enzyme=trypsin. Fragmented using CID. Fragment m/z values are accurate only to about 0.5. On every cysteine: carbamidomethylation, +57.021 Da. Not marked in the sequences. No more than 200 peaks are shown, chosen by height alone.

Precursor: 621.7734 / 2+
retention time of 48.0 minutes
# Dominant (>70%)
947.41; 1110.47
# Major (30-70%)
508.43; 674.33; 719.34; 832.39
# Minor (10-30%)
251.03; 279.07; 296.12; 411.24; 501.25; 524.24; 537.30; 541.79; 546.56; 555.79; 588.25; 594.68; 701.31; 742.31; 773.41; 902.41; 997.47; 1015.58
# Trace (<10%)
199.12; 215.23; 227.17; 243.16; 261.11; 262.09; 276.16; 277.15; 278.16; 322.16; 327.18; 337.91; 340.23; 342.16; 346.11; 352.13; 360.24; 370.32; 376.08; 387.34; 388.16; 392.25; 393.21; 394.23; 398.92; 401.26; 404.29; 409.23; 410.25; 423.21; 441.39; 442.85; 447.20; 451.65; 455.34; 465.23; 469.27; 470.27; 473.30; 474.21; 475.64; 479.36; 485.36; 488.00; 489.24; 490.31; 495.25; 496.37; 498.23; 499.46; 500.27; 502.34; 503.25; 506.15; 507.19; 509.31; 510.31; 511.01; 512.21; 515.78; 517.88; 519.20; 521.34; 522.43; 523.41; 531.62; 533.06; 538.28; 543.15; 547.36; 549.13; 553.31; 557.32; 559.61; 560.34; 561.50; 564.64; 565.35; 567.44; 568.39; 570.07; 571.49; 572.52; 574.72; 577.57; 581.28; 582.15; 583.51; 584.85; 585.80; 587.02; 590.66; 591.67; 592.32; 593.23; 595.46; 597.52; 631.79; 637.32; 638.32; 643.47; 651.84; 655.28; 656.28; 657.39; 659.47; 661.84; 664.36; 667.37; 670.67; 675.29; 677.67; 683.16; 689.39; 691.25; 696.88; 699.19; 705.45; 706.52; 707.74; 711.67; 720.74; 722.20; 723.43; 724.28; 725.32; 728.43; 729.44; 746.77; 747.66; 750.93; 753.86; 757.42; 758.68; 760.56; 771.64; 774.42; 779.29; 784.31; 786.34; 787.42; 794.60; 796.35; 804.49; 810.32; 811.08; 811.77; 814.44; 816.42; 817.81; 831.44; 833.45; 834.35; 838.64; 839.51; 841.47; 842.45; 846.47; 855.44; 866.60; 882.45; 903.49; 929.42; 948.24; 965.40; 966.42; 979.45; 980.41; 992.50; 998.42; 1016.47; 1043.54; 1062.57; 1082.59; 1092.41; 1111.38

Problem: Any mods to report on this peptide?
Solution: None to report.

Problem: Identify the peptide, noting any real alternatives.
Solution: YSHISMLDYN 0.99

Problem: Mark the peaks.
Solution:
y(2)	296.12
y(3)	411.24
y(4)	524.24
y(5)	655.28
y(6)	742.31
y(7)	855.44
b(2)	251.03
b(3)	388.16
b(4)	501.25
b(5)	588.25
b(6)	719.34
b(7)	832.39
b(8)	947.41
b(9)	1110.47
b(9)^2	555.79
y(2)-17	279.07
y(6)-18	724.28
y(6)-17	725.32
b(6)-18	701.31
b(7)-18	814.44
b(8)-18	929.42
b(4)+i	502.34
y(5)+i	656.28
b(7)+i	833.45
b(8)+i	948.24
b(9)+i	1111.38

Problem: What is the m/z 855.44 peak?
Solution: Peak at m/z 855.44, assigned y(7): the last 7 residues (ISMLDYN), charge 1+.

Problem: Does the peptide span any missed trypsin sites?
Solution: None present.

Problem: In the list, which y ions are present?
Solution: y2, y3, y4, y5, y6 and y7.